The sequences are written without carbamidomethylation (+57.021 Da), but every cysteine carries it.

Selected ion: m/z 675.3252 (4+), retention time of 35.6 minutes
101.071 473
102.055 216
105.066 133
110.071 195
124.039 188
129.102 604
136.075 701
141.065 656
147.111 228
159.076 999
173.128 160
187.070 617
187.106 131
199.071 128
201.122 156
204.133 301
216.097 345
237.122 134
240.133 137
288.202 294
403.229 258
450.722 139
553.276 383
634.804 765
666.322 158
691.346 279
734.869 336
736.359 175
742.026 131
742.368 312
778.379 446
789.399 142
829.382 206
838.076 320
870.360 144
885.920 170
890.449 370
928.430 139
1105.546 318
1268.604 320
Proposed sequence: GEN(deam)GVQKDVSQSSIYSQTEEKAQGK
Confidence in the match: high, 90%
Other candidates: GENGVQ(deam)KDVSQSSIYSQTEEKAQGK (very low, 10%)
Positional isomers that this scan does not fully resolve.
Molecular formula: C111H180N32O46 | Mass error: -0.5 ppm | Intensity explained: 75% | Source protein: Semenogelin-1 (SEMG1, P04279) | Location: 301-325 | Precursor neutral mass: 2697.272 Da | Order taken from the database: G1-E2, N3-V9, S10-Q11, S16-Q17, E19-K21, A22-Q23
Peaks accounted for (best match): 101.07 -> imm Q, 102.06 -> imm E, 129.10 -> y1-H2O, 136.08 -> imm Y, 147.11 -> y1, 159.08 -> a2, 173.13 -> int(SI-CO), 187.07 -> b2, 187.11 -> y2-NH3, 201.12 -> int(SI), 204.13 -> y2, 216.10 -> int(SQ), 403.23 -> y4, 553.28 -> y10++, 634.80 -> y11++, 691.35 -> y12++, 734.87 -> y13++, 778.38 -> y14++, 789.40 -> y7, 838.08 -> y23+++, 885.92 -> y16++, 890.45 -> y8, 928.43 -> b9, 1105.55 -> y10, 1268.60 -> y11

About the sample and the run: This sample is of Homo sapiens origin. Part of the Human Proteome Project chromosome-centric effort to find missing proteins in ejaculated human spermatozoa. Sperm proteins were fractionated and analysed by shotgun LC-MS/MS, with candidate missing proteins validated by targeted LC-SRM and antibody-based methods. Sample details: material: ejaculated spermatozoa. These are HCD spectra.